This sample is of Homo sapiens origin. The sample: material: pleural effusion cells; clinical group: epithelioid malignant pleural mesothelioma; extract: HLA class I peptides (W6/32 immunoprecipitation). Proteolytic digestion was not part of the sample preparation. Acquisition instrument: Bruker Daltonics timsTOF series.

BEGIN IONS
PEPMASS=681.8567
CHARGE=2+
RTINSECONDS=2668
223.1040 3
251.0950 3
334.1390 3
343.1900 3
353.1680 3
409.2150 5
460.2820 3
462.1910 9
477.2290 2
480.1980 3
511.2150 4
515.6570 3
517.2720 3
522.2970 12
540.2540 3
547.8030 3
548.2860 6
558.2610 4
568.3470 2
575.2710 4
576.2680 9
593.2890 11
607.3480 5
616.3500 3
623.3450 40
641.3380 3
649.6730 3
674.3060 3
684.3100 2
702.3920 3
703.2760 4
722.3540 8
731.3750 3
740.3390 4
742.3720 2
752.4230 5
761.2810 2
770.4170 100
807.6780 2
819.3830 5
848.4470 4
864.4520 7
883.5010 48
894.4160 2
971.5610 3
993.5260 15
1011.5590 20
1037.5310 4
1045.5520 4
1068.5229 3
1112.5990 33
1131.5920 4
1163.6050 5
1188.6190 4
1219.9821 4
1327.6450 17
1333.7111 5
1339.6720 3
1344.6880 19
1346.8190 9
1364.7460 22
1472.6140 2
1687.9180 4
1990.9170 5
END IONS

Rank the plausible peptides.
SYTQLFTIARY 99%

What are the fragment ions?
[(223.10, "a2"), (251.10, "b2"), (334.14, "b3-H2O"), (343.19, "internal-TQL"), (409.22, "y3"), (462.19, "b4-H2O"), (480.20, "b4"), (522.30, "y4"), (547.80, "y9-H2O++"), (548.29, "y9-NH3++"), (575.27, "b5-H2O"), (576.27, "b5-NH3"), (593.29, "b5"), (623.35, "y5"), (722.35, "b6-H2O"), (740.34, "b6"), (752.42, "y6-H2O"), (770.42, "y6"), (883.50, "y7"), (993.53, "y8-H2O"), (1011.56, "y8"), (1112.60, "y9"), (1163.61, "b10-H2O")]

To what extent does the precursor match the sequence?
Theoretical m/z 681.8563; mass error +0.7 ppm.

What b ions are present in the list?
b2, b4, b5 and b6.

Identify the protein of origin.
Zinc finger SWIM domain-containing protein 6 (ZSWIM6, Q9HCJ5), residues 1026 to 1036.

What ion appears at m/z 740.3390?
The annotation at m/z 740.3390 is b6, which stands for the first 6 residues (SYTQLF), charge 1+.